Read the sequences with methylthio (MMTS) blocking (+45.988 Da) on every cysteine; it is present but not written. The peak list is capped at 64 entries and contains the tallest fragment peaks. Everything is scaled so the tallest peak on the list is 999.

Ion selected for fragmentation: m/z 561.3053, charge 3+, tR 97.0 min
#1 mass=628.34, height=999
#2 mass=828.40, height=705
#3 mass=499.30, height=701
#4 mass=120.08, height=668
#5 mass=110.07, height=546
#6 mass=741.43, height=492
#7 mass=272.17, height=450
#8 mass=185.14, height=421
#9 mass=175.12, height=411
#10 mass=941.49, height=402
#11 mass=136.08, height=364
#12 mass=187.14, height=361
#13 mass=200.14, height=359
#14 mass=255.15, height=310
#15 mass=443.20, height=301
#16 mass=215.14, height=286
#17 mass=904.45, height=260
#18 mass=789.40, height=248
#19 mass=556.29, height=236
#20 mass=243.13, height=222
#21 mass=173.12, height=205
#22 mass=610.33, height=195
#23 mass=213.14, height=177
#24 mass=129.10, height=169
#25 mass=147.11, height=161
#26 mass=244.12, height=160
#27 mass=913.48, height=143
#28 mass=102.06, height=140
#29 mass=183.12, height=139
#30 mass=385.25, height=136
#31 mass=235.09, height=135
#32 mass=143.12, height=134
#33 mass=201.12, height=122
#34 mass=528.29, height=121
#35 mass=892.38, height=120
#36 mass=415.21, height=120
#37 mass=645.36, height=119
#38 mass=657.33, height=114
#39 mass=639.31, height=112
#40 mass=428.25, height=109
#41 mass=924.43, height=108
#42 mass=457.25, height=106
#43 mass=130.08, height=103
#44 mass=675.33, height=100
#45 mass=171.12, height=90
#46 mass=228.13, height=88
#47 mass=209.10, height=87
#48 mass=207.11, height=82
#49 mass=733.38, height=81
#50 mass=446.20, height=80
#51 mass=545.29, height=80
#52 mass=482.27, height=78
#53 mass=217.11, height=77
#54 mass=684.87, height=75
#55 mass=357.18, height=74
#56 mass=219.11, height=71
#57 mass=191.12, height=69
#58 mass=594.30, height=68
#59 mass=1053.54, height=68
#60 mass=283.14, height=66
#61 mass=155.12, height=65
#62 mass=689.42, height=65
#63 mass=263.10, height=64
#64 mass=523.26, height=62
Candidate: AYAHITGGGLLENIPR (confidence 99%)
Formula: C75H120N22O22; Monoisotopic mass: 1680.8948 Da; Error: -0.4 ppm; Matched intensity: 59%; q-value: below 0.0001; Order not shown by the fragments: A1-H4
Annotated peaks:
628.34,y5
828.40,b9
499.30,y4
110.07,immonium H
741.43,y6
272.17,y2
175.12,y1
941.49,b10
136.08,immonium Y
200.14,internal NI-CO
255.15,y2-NH3
443.20,b4
215.14,internal IT
556.29,b5
243.13,internal LE
610.33,y5-H2O
102.06,immonium E
385.25,y3
528.29,a5
415.21,a4
657.33,b6
228.13,internal NI
209.10,internal AH
207.11,a2
482.27,y4-NH3
357.18,internal LEN

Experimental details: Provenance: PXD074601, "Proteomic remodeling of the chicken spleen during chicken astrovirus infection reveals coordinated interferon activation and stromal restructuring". organism=Gallus gallus. Spleen homogenized in SDS buffer, FASP digestion with trypsin/LysC after TCEP reduction and MMTS alkylation; nanoAcquity UPLC RP-18 160 min gradient, Q Exactive, data-dependent top-12 MS/MS, label-free quantification. Sample details: strain: specific-pathogen-free White Leghorn; material: spleen; time: 4 days post-infection. Enzyme: trypsin. The measurements were made on Q Exactive.